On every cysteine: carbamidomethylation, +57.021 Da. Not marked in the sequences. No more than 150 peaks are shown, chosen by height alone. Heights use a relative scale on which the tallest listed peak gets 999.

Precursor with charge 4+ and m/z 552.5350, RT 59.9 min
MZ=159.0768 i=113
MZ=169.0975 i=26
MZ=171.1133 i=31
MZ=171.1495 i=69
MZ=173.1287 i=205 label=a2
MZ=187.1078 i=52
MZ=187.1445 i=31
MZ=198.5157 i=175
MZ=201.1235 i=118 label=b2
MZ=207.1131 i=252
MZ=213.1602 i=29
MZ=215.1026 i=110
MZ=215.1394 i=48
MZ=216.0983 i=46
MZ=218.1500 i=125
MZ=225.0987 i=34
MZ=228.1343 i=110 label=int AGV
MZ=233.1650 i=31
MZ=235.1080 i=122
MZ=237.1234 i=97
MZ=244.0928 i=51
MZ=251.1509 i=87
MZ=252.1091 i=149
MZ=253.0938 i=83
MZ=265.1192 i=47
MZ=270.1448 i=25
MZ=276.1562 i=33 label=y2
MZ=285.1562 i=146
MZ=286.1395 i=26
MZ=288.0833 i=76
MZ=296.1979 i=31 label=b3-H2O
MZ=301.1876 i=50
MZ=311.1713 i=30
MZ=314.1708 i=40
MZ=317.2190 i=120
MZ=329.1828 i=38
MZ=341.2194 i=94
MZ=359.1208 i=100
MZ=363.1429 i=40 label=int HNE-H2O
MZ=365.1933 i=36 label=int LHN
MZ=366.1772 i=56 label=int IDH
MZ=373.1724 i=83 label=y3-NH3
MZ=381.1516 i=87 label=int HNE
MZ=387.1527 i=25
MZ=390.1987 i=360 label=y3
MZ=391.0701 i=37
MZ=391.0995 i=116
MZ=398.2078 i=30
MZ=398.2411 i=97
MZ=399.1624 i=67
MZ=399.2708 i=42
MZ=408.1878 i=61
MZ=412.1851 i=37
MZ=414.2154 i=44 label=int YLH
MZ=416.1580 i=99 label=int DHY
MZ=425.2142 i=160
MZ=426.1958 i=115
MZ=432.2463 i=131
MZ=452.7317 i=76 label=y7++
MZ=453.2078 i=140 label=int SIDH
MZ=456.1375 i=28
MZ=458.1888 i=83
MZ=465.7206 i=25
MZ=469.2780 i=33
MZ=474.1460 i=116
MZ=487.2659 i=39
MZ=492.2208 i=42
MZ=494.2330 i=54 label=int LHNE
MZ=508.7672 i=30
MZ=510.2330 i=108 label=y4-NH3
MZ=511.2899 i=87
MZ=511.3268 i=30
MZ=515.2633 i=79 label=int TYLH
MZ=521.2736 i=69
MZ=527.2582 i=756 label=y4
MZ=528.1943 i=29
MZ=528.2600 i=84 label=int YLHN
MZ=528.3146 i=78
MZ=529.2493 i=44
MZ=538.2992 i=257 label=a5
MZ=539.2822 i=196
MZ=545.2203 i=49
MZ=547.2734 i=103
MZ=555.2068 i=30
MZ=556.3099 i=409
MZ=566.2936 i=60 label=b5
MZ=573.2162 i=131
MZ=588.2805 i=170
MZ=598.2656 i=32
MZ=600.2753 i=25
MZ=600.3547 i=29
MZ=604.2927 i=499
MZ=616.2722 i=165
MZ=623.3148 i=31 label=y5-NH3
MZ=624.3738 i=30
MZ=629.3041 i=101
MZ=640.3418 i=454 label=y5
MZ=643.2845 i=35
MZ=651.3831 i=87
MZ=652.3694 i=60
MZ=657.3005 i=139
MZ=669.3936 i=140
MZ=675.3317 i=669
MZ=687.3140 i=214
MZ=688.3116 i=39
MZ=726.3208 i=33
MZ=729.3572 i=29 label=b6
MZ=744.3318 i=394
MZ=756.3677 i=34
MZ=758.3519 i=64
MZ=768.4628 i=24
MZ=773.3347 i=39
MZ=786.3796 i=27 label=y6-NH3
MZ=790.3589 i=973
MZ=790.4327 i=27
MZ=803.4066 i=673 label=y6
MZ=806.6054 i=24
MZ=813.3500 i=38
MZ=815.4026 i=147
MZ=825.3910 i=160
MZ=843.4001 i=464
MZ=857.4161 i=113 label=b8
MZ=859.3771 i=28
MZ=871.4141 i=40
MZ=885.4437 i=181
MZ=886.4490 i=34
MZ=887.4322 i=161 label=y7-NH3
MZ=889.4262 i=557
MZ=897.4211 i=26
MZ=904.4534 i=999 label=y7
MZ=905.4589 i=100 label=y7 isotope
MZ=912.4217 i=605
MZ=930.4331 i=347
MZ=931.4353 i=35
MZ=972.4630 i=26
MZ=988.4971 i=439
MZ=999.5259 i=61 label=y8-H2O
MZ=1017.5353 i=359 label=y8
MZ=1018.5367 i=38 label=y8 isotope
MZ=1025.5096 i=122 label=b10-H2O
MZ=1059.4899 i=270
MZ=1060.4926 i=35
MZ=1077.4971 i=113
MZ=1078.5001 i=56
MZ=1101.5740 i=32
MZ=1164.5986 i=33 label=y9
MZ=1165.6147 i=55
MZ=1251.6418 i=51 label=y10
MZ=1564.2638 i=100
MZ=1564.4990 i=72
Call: ISIDHYAGVSFLTYLHNEK 0.99
Elemental formula: C102H151N25O30
Calculated mass: 2206.1059 Da
Mass error: +2.3 ppm
Share of listed intensity explained: 32%
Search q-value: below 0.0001
Order not shown by the fragments: I1-S2, I3-H5, A7-G8, E18-K19
Another precursor seems to contribute: SAGINLIVVDAGDDVAK [z=3] - 159.0768 = b2 | 216.0983 = b3 | 218.1500 = y2 | 317.2190 = y3 | 329.1828 = b4 | 432.2463 = y4 | 547.2734 = y5 | 556.3099 = b6 | 604.2927 = y6 | 669.3936 = b7 | 675.3317 = y7 | 768.4628 = b8 | 790.3589 = y8 | 889.4262 = y9 | 988.4971 = y10 | 1101.5740 = y11

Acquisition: Digestion: trypsin. Analysis was carried out on Q Exactive.